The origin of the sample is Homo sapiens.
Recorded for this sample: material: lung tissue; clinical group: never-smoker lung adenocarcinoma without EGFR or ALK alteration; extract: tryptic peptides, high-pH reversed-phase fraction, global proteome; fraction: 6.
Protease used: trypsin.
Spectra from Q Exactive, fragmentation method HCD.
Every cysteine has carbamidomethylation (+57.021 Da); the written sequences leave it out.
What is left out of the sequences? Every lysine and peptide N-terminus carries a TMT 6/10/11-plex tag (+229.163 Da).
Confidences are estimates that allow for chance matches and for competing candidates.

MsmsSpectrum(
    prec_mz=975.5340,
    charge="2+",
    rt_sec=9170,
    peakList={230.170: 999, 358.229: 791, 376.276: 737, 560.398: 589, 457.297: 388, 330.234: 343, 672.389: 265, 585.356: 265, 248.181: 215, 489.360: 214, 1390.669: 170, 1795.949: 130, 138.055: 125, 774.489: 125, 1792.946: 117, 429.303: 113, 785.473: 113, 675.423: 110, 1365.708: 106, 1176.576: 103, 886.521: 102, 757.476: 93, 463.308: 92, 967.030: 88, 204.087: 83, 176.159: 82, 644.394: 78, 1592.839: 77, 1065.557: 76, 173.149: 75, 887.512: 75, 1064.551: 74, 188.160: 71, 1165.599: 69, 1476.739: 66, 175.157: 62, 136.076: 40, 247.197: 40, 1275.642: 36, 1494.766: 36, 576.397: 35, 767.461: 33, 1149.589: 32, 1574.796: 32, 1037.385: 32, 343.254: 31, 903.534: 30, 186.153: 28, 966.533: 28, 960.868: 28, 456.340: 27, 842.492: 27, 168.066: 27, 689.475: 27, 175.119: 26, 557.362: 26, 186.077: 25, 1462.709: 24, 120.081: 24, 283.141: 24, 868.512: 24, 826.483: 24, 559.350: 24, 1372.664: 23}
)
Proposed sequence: no peptide assigned
Neutral mass: 1949.053 Da